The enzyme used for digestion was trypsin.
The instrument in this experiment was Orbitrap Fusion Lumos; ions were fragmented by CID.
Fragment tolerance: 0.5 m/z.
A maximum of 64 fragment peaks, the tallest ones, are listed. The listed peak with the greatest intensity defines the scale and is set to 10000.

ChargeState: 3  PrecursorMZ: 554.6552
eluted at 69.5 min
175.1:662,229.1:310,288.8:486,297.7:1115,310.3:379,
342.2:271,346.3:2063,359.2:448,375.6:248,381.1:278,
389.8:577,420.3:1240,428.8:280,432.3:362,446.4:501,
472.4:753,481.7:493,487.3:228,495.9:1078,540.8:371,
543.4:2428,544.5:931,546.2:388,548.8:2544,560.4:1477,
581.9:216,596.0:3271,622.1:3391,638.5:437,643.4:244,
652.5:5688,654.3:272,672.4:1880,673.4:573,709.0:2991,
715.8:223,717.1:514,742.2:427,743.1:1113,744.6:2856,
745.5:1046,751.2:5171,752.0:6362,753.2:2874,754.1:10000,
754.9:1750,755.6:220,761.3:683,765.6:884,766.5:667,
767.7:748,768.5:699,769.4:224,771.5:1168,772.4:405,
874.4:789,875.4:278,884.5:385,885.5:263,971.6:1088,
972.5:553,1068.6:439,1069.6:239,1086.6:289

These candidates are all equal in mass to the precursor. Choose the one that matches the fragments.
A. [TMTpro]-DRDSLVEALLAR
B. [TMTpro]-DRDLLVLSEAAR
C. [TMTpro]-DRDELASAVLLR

The peptide is [TMTpro]-DRDSLVEALLAR (A). b and y ions matched in the spectrum: 21 for A, 13 for B and 11 for C.

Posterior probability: 99%
Peak annotations:
y1: 175.1
y2-17: 229.1
b2(2+): 288.8
y3-17: 342.2
b3(2+): 346.3
y3: 359.2
b4(2+): 389.8
b1: 420.3
b5(2+): 446.4
y4: 472.4
b6(2+): 495.9
y5: 543.4
y5 M+1: 544.5
precursor-18(3+): 548.8
b7(2+): 560.4
b8(2+): 596.0
y11(2+): 622.1
b9(2+): 652.5
y6: 672.4
b10(2+): 709.0
b11(2+): 744.6
y7: 771.5
y7 M+1: 772.4
b5-17: 874.4
b5-17 M+1: 875.4
y8: 884.5
y8 M+1: 885.5
y9: 971.6
y10-18: 1068.6
y10: 1086.6